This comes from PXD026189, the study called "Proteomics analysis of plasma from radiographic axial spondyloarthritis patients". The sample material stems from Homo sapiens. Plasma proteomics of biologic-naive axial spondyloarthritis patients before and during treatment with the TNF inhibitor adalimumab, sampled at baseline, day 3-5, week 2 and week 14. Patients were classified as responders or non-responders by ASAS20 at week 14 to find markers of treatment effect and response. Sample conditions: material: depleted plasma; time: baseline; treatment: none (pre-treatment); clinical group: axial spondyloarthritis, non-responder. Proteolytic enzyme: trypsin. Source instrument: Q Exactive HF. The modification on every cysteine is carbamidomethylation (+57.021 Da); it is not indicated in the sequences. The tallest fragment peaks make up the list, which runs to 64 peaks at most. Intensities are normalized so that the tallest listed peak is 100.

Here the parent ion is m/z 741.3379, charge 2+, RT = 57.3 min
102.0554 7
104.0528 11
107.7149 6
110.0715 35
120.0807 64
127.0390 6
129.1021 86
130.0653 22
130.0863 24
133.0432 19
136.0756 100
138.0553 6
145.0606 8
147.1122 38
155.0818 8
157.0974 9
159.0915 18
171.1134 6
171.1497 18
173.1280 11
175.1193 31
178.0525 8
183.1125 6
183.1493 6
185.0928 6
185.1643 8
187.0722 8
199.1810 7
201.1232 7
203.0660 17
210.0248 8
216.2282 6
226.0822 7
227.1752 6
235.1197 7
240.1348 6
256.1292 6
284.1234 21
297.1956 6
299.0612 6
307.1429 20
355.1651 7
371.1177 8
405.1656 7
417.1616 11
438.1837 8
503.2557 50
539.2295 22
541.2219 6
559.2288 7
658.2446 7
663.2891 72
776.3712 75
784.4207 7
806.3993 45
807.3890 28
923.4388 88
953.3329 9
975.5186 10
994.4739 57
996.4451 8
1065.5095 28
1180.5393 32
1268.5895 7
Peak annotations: y1 +R at 175.1193; y5 at 503.2557; y6 +C at 663.2891; y7 +I at 776.3712; y8 +F at 923.4388; y9 +A at 994.4739; y10 +A at 1065.5095; y11 +D at 1180.5393; b2 +DS at 203.0660; b4 +VD at 417.1616; b6 +AA at 559.2288; b3-H2O at 284.1234; b6-H2O at 541.2219; GS internal at 145.0606; PG internal at 155.0818; DA internal at 187.0722; immonium F at 120.0807; immonium C(cam) at 133.0432
Suggested sequence: DSVDAAFICPGSSR
Confidence: very strong
Precursor error: -0.3 ppm | Backbone bonds with an ion: 9 of 13 | From protein: Hemopexin (HPX, P02790) | Species: Homo sapiens | Neutral mass: 1480.661 Da | Residues the ladder does not order: D1-S2, P10-S13